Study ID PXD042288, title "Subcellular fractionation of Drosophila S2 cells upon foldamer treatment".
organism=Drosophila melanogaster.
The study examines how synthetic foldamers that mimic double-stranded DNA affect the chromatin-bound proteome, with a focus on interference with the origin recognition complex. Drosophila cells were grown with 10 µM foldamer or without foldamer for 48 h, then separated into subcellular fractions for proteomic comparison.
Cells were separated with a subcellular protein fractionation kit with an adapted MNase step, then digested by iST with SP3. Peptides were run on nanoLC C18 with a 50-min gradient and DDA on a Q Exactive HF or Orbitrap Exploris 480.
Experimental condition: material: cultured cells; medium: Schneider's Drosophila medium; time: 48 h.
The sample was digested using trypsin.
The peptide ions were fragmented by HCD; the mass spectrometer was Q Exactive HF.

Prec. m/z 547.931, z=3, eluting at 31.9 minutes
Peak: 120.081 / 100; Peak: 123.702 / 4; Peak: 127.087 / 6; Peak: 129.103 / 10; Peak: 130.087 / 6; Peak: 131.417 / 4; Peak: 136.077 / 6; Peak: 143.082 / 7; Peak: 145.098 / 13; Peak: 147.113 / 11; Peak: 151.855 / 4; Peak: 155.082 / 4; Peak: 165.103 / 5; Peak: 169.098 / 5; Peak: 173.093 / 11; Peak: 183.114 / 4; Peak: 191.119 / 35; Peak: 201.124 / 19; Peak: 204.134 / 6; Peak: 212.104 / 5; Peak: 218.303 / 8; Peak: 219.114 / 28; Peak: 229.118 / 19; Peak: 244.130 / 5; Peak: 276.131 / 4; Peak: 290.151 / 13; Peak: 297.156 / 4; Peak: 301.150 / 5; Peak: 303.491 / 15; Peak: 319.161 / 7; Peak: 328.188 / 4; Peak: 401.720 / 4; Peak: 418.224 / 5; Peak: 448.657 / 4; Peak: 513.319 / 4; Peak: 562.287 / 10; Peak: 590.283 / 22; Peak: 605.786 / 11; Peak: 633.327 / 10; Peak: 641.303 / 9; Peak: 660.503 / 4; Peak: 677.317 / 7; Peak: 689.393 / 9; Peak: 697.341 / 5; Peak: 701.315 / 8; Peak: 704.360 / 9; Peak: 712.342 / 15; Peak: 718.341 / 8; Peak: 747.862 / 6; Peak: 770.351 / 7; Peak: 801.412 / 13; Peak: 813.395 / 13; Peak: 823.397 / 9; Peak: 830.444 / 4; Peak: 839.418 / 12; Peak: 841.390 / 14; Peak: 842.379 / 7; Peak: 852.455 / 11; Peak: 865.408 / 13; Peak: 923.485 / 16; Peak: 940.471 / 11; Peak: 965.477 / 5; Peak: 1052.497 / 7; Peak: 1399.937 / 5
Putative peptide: unassigned